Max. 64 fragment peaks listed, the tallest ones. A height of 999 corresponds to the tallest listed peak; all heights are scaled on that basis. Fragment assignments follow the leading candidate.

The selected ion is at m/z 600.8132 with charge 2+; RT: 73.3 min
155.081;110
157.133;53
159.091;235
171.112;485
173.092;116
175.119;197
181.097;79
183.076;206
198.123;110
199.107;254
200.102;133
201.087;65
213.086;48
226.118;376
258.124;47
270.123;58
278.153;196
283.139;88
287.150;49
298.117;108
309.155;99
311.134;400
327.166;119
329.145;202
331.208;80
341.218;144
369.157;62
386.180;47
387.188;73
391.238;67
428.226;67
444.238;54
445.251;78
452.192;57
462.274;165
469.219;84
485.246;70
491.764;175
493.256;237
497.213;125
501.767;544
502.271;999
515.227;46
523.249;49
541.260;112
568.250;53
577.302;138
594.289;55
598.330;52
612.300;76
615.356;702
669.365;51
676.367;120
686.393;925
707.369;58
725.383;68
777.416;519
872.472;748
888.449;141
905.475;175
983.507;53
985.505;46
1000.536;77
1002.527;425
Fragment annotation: 175.119 [y1]; 331.208 [y3]; 445.251 [y4]; 502.271 [y5]; 615.356 [y6]; 686.393 [y7]; 872.472 [y8]; 1000.536 [y9]; 201.087 [b2]; 329.145 [b3]; 515.227 [b4]; 428.226 [y4-NH3]; 485.246 [y5-NH3]; 598.330 [y6-NH3]; 669.365 [y7-NH3]; 983.507 [y9-NH3]; 183.076 [b2-H2O]; 311.134 [b3-H2O]; 497.213 [b4-H2O]; 568.250 [b5-H2O]; 173.092 [a2]; 171.112 [int. LG]; 200.102 [int. AQ]; 258.124 [int. WA]; 386.180 [int. AQW]; 159.091 [imm W]
Assignment: EAQWALGNGVR, 90%
Modified residues: none
Monoisotopic mass: 1199.6047 Da
Precursor error: +5.9 ppm
Protein match: Aminotransferase family protein (SPO1370, Q5LTP3)
Organism: Ruegeria pomeroyi
Observed mass: 1199.612 Da
Order taken from the database: E1-A2, G9-V10

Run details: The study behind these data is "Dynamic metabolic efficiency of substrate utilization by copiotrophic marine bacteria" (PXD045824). The study covers Alteromonas macleodii and Ruegeria pomeroyi DSS-3. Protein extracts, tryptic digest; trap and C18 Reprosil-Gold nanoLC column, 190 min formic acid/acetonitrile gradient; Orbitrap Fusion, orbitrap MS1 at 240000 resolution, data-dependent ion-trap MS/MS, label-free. The sample: strain: DSS-3; material: cells; medium: acetate. Proteins were cut into peptides with trypsin. Analysis was carried out on Orbitrap Fusion.